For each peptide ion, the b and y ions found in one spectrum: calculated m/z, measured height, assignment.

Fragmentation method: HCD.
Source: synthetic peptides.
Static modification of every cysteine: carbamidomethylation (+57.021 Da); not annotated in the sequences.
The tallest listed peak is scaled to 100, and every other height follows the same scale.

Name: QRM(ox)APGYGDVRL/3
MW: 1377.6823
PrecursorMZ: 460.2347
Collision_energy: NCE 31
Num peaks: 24
132.102 2 y_1
143.087 1 b_2^2
216.605 11 b_3^2
251.653 1 y_4^2
252.123 10 b_4^2
280.164 1 y_5^2
285.167 5 b_2
288.203 5 y_2
300.650 6 b_5^2
329.160 6 b_6^2
361.695 3 y_6^2
387.271 100 y_3
410.692 2 b_7^2
432.202 13 b_3
438.732 10 y_8^2
502.298 16 y_4
503.239 49 b_4
559.320 79 y_5
625.819 2 y_11^2
657.314 40 b_6
722.383 28 y_6
779.405 48 y_7
820.377 1 b_7
876.457 13 y_8

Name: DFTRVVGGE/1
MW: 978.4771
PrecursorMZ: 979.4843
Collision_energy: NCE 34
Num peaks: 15
148.060 2 y_1
205.082 3 y_2
262.103 5 y_3
263.103 19 b_2
361.172 6 y_4
364.150 15 b_3
460.240 5 y_5
520.251 32 b_4
616.341 6 y_6
619.320 9 b_5
717.389 7 y_7
718.388 6 b_6
775.410 4 b_7
832.431 7 b_8
864.457 100 y_8

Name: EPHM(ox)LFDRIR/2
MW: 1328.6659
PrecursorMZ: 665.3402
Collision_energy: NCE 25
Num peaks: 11
175.119 8 y_1
288.203 2 y_2
364.162 2 b_3
444.304 32 y_3
483.763 1 y_7^2
552.293 43 y_8^2
578.284 1 b_9^2
600.819 100 y_9^2
886.376 12 b_7
1103.578 1 y_8
1155.562 3 b_9

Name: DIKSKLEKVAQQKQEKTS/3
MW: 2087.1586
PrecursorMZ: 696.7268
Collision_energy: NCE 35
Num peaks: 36
106.050 21 y_1
207.098 100 y_2
229.118 42 b_2
335.193 58 y_3
357.213 32 b_3
444.245 45 b_4
464.235 26 y_4
471.785 22 b_8^2
521.319 30 b_9^2
524.275 14 y_9^2
556.837 16 b_10^2
572.340 17 b_5
573.809 12 y_10^2
592.294 19 y_5
620.867 12 b_11^2
637.857 10 y_11^2
684.896 12 b_12^2
685.424 49 b_6
702.378 19 y_12^2
720.389 41 y_6
748.943 11 b_13^2
758.920 20 y_13^2
812.973 12 b_14^2
814.467 44 b_7
822.968 25 y_14^2
848.447 22 y_7
866.484 80 y_15^2
877.494 25 b_15^2
930.531 31 y_16^2
941.541 18 b_16^2
976.506 9 y_8
1041.630 13 b_9
1047.543 33 y_9
1112.667 6 b_10
1146.611 14 y_10
1274.706 6 y_11

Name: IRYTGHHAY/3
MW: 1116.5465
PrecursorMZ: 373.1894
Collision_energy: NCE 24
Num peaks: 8
182.081 58 y_1
253.118 21 y_2
433.225 100 b_7^2
468.744 90 b_8^2
502.738 21 y_8^2
527.236 20 y_4
584.258 22 y_5
728.384 56 b_6

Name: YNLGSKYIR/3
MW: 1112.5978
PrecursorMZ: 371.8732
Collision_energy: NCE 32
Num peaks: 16
175.119 43 y_1
226.137 1 y_3^2
278.114 14 b_2
288.203 30 y_2
290.184 8 y_4^2
333.700 13 y_5^2
362.211 38 y_6^2
391.198 1 b_3
418.753 30 y_7^2
448.219 1 b_4
451.266 87 y_3
475.775 7 y_8^2
579.361 22 y_4
666.393 25 y_5
723.415 100 y_6
836.499 4 y_7

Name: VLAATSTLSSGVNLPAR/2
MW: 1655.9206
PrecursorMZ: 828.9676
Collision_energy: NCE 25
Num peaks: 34
175.119 3 y_1
213.160 18 b_2
246.156 1 y_2
284.197 25 b_3
343.209 62 y_3
355.234 15 b_4
456.282 24 b_5
456.293 24 y_4
507.291 4 y_10^2
543.314 6 b_6
570.336 22 y_5
601.330 1 y_12^2
644.361 10 b_7
651.854 2 y_13^2
669.404 9 y_6
687.373 4 y_14^2
722.891 9 y_15^2
726.426 37 y_7
757.445 12 b_8
779.433 2 y_16^2
813.458 40 y_8
844.477 6 b_9
900.490 100 y_9
931.509 2 b_10
988.531 1 b_11
1013.574 44 y_10
1087.599 4 b_12
1114.621 33 y_11
1201.642 47 b_13
1201.654 47 y_12
1302.701 30 y_13
1314.726 14 b_14
1373.738 10 y_14
1444.775 7 y_15

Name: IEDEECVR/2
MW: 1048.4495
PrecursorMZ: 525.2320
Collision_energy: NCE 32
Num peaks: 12
175.119 10 y_1
243.134 21 b_2
274.187 3 y_2
346.655 1 y_5^2
358.161 4 b_3
404.169 1 y_6^2
434.218 10 y_3
487.203 1 b_4
563.261 15 y_4
692.303 23 y_5
807.330 100 y_6
936.373 55 y_7

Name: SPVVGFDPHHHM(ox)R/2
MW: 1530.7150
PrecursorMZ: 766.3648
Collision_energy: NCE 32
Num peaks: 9
175.119 19 y_1
185.092 44 b_2
284.160 100 b_3
383.229 26 b_4
415.696 21 y_6^2
624.788 17 y_10^2
702.346 38 b_7
830.384 95 y_6
1149.501 34 y_9

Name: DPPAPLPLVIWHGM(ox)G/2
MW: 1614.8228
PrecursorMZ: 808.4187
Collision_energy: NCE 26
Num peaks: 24
213.087 39 b_2
280.096 2 y_3
310.140 52 b_3
381.177 100 b_4
417.155 9 y_4
478.230 4 b_5
513.266 9 y_9^2
591.314 18 b_6
603.234 11 y_5
618.334 14 y_11^2
653.852 1 y_12^2
702.379 27 y_13^2
716.318 9 y_6
750.905 28 y_14^2
770.903 1 b_14^2
815.387 5 y_7
900.519 4 b_9
1013.603 4 b_10
1025.524 33 y_9
1138.608 2 y_10
1199.682 1 b_11
1235.661 55 y_11
1306.698 6 y_12
1403.750 13 y_13